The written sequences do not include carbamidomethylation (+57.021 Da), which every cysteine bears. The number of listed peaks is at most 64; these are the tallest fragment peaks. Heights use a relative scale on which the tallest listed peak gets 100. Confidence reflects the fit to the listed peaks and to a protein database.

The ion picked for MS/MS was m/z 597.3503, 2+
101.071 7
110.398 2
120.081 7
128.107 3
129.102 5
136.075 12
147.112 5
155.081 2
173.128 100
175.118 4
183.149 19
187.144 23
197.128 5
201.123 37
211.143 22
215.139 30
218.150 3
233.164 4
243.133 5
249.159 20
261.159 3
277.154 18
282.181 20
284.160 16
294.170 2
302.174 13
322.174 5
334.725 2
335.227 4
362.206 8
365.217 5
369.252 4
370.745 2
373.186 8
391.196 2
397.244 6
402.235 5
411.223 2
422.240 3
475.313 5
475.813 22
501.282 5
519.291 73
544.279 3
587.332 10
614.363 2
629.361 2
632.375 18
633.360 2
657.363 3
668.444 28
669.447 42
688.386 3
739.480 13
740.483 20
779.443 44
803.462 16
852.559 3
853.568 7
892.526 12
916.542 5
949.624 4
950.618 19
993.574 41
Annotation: 147.112 = y1 +K, 218.150 = y2 +A, 365.217 = y3 +F, 422.240 = y4 +G, 519.291 = y5 +P, 632.375 = y6 +L, 779.443 = y7 +F, 892.526 = y8 +L, 993.574 = y9 +T, 201.123 = b2 +TV, 302.174 = b3 +T, 129.102 = y1-H2O, 284.160 = b3-H2O, 397.244 = b4-H2O, 173.128 = a2, 155.081 = int. PG, 183.149 = int. LP-CO, 187.144 = int. TL-CO, 197.128 = int. TL-H2O, 211.143 = int. LP, 215.139 = int. TL, 233.164 = int. LF-CO, 261.159 = int. LF, 362.206 = int. TLF, 373.186 = int. PGFA, 120.081 = imm(F)
Ranking:
1. TVTLFLPGFAK: 0.99
Modified residues: none
Calculated monoisotopic mass: 1192.6856 Da
Error: +0.4 ppm
Share of listed intensity explained: 60%
Bonds covered: 9 of 10
Measured neutral mass: 1192.686 Da
Residues whose order the peaks leave open: T1-V2

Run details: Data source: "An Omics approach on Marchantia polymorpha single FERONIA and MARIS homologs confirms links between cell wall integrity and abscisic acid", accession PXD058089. Taxon: Marchantia polymorpha. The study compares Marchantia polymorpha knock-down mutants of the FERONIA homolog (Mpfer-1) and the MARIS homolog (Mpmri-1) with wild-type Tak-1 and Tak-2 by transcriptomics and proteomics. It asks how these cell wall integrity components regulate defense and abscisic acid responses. The sample: run type: fraction series; material: thallus with rhizoids; pooled conditions: Tak-1, Tak-2, Mpfer-1, Mpmri-1; extract: strong cation exchange fractionation; fraction: SCX fraction 8. The digest was prepared with trypsin. Fragmentation was carried out by HCD, with Q Exactive Plus as the instrument.